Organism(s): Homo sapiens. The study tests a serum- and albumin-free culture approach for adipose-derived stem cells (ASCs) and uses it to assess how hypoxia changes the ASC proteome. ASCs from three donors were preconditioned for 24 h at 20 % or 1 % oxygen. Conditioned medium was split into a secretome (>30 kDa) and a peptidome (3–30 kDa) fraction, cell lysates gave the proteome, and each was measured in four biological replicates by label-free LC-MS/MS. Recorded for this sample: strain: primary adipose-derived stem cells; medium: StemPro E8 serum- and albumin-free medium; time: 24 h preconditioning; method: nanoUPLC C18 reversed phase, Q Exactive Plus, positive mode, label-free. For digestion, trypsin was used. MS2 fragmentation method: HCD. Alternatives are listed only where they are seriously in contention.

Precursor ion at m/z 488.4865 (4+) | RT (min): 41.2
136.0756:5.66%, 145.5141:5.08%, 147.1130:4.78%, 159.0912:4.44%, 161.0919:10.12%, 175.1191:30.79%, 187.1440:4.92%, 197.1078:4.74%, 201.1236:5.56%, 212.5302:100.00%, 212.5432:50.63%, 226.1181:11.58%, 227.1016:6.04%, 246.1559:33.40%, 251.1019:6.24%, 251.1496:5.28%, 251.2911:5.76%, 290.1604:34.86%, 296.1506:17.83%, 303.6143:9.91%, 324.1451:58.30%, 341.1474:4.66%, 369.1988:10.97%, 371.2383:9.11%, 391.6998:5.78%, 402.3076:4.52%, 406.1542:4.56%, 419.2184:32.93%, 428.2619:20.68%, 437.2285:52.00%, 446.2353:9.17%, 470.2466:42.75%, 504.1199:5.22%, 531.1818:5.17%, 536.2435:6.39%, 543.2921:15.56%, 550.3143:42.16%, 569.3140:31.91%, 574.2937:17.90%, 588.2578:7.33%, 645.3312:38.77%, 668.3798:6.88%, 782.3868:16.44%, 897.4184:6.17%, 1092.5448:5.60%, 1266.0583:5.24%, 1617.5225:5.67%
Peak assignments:
175.1191 → y1 +R
246.1559 → y2 +A
446.2353 → y4 +AE
574.2937 → y5 +Q
645.3312 → y6 +A
782.3868 → y7 +H
391.6998 → y7^2+
897.4184 → y8 +D
588.2578 → y10^2+ +DY
324.1451 → b2 +HW
437.2285 → b3 +I
550.3143 → b4 +L
419.2184 → b3-H2O
296.1506 → a2
226.1181 → int(PQ)
341.1474 → int(PQD)
531.1818 → int(DYDH)
136.0756 → imm Y
159.0912 → imm W
Hits:
- HWILPQDYDHAQAEAR selected as M+1: fairly confident
Modified residues: none
Molecular formula: C87H124N26O26
Monoisotopic mass: 1948.9180 Da
Bond coverage: 11 of 15
Taxon: Homo sapiens
Observed mass: 1949.917 Da (M+1 peak)
Order taken from the database: H1-W2, P5-Q6, D7-Y8, A13-E14